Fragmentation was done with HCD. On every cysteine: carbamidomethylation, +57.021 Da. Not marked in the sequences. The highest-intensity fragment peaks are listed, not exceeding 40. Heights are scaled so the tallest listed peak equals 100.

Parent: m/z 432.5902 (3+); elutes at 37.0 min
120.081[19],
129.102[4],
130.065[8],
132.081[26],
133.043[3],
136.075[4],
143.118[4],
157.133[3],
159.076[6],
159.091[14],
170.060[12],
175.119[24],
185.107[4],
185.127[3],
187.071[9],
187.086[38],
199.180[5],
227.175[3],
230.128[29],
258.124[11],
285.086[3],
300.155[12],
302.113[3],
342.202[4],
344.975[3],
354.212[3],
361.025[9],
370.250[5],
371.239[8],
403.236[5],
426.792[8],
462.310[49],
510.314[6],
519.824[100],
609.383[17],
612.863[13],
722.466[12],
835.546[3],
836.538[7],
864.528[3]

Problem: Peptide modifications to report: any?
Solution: No, there is none to report.

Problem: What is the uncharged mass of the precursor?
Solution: The neutral mass is 1294.749 Da, from (m/z − 1.00728) × 3.

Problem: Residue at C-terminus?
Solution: That is arginine (R).

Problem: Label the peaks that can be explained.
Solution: 175.119 [y1], 371.239 [y3], 370.250 [y6^2], 426.792 [y7^2], 462.310 [y8^2], 519.824 [y9^2], 612.863 [y10^2], 258.124 [b2], 354.212 [y3-17], 510.314 [y4-17], 609.383 [y5-17], 722.466 [y6-17], 835.546 [y7-17], 230.128 [a2], 157.133 [AL-28 internal], 159.076 [DA-28 internal], 185.127 [AL internal], 187.071 [DA internal], 199.180 [LI-28 internal], 227.175 [LI internal], 300.155 [DAL internal], 302.113 [WD internal], 159.091 [W immonium]

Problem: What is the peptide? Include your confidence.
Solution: AWDALIVRPVR
Posterior probability: 99%

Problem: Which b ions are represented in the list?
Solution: b2.

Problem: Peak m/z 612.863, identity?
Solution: The m/z 612.863 peak is y10^2, meaning the last 10 residues (WDALIVRPVR), charge 2+.

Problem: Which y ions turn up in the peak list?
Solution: y1, y3, y6, y7, y8, y9 and y10.

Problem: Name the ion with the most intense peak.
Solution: m/z 519.824 is y9^2: the last 9 residues (DALIVRPVR), charge 2+.